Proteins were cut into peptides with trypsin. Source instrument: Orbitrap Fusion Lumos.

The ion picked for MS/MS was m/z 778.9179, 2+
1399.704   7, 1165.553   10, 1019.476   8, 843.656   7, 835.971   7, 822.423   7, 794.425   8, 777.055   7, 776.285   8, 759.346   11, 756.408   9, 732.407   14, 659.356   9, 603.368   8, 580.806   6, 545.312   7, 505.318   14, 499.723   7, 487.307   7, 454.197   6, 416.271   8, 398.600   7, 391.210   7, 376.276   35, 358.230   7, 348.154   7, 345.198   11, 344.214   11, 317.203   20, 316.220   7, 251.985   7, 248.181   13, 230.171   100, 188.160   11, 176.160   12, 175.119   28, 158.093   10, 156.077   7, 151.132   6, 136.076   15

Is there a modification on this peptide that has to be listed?
Yes, modified as follows: a TMT 6/10/11-plex tag on the N-terminus and a TMT 6/10/11-plex tag on K9.

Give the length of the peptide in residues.
9 amino acid residues.

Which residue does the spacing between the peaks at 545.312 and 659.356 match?
Observed difference: 114.044. Matching residue: asparagine (N). Residue mass: 114.043.

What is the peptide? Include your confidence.
(+229.16)-SVENYTEEK(+229.16)
Reliability: 99%
Runners-up: nothing close

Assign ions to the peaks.
136.076 (immonium Y), 230.171 (tag ion), 317.203 (b1), 376.276 (y1), 416.271 (b2), 487.307 (y2-H2O), 505.318 (y2), 545.312 (b3), 659.356 (b4), 794.425 (a5), 822.423 (b5)

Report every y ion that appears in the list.
y1 and y2.